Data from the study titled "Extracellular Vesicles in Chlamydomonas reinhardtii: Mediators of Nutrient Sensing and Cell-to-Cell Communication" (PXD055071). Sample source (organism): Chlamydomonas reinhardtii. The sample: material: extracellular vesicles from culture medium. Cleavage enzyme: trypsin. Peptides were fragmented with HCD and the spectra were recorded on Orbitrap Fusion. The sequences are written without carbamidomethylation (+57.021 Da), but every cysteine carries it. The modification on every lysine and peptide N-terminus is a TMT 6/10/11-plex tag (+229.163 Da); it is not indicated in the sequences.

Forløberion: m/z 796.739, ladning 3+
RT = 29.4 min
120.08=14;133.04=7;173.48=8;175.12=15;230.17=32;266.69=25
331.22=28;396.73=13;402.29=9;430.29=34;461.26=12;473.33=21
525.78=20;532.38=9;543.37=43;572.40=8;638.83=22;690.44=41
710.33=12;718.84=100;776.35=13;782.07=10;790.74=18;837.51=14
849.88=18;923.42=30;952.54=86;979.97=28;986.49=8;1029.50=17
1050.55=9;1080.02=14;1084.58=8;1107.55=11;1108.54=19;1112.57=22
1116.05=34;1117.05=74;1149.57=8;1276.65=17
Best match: TVLFFDCPEEEMEKR (99%)
Modified residues: only the fixed ones | Molecular formula: C100[13C]8H168N22[15N]2O32S2 | Calculated monoisotopic mass: 2387.1907 Da | Matched intensity: 78% | Bond coverage: 12 of 14 | Residues the ladder does not order: P8-E9, M12-E13
Ions assigned: 175.12 [y1] | 532.38 [y2] | 266.69 [y2++] | 396.73 [y4++] | 461.26 [y5++] | 1050.55 [y6] | 525.78 [y6++] | 1276.65 [y8] | 638.83 [y8++] | 718.84 [y9++] | 776.35 [y10++] | 849.88 [y11++] | 923.42 [y12++] | 979.97 [y13++] | 1029.50 [y14++] | 331.22 [b1] | 430.29 [b2] | 543.37 [b3] | 690.44 [b4] | 837.51 [b5] | 952.54 [b6] | 1112.57 [b7] | 1107.55 [b14++] | 710.33 [y9-NH3++] | 402.29 [a2] | 1084.58 [a7] | 790.74 [precursor-H2O+++] | 120.08 [imm. F] | 133.04 [imm. C(cam)] | 230.17 [intact tag]